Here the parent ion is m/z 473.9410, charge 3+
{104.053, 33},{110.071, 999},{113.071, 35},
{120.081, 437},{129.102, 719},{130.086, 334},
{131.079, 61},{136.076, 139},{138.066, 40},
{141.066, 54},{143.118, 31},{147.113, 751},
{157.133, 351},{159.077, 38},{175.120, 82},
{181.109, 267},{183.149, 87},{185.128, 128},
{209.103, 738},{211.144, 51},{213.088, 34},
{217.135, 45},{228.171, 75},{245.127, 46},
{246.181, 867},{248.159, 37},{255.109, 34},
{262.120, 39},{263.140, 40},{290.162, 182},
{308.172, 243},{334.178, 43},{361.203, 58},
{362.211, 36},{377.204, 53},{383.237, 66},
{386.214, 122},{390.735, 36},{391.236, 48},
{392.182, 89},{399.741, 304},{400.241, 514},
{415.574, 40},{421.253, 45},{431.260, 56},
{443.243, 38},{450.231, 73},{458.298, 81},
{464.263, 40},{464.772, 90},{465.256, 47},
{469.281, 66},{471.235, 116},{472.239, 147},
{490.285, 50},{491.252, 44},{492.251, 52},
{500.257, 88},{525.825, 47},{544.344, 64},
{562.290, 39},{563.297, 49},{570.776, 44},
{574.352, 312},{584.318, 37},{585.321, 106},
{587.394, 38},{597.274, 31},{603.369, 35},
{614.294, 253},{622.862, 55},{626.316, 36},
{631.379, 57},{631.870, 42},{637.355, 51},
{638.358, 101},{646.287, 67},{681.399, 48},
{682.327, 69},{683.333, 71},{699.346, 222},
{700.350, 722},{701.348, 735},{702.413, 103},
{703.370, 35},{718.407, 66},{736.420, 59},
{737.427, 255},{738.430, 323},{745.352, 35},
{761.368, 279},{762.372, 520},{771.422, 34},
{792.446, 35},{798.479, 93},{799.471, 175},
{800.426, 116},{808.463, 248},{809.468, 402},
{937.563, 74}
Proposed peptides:
* GTNPIKQHLGNLK 99%
Modifications: none
Precursor error: +1.2 ppm
Bond coverage: 9 of 12
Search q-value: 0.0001
From protein: Aminopeptidase N (Celly_0857, F0RD02)
Location: 381-393
Taxon: Cellulophaga lytica
Measured neutral mass: 1418.801 Da
Assignments: Imm-H 110.071, y1-H2O 129.102, y1-NH3 130.086, a2 131.079, b2-H2O 141.066, y1 147.113, b2 159.077, a3 245.127, b3-H2O 255.109, b7-H2O++ 361.203, y10+++ 383.237, y11+++ 421.253, y4 431.260, y8++ 469.281, y9++ 525.825, y5 544.344, y10++ 574.352, y11-NH3++ 622.862, y11++ 631.379, b12++ 637.355, y6 681.399, y7-NH3 792.446, y7 809.468, y8 937.563
Likely co-fragmented peptide: HAVYLDVK, 2+, precursor 472.76. Ions: b2 209.103, y2 246.181, b3 308.172, b4 471.235, b5 584.318, b6 699.346, y6 736.420

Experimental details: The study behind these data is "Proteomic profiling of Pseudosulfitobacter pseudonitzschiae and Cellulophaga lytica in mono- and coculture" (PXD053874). The study's record names Cellulophaga lytica and Pseudosulfitobacter pseudonitzschiae. Experimental condition: material: cells from agar colonies; medium: RMAR agar (1.2% agar). Enzyme: trypsin. Recorded with HCD fragmentation (instrument: Orbitrap Exploris 480).